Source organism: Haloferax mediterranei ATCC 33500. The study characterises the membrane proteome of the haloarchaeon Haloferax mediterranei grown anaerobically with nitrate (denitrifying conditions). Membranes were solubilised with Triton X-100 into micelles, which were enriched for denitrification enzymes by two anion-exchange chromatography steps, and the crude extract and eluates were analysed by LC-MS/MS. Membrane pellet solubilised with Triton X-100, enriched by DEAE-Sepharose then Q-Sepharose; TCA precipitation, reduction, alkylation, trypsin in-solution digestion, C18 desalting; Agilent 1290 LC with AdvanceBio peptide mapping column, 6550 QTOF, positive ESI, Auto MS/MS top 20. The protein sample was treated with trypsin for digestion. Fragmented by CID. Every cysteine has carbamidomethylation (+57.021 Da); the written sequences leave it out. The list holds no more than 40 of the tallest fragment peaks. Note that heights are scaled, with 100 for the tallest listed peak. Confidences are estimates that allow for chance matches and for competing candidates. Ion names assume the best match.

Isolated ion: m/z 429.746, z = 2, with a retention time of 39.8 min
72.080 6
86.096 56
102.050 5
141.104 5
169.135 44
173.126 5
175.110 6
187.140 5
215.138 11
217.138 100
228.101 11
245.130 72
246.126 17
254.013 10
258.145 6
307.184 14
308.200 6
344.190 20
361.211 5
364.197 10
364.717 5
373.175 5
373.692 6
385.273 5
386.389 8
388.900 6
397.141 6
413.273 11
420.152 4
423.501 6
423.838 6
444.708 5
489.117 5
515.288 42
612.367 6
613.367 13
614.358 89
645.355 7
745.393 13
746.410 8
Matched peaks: y5 at 515.288; y6 at 614.358; y7 at 745.393; b2 at 245.130; y7-H2O++ at 364.197; a2 at 217.138; V immonium at 72.080; L/I immonium at 86.096
Top candidate: LMVSPVGR, probability 0.90
Modifications: none
Molecular formula: C37H67N11O10S
Monoisotopic mass: 857.4793 Da
Intensity explained: 58%
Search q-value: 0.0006
Observed mass: 857.477 Da
Residues whose order the peaks leave open: S4-R8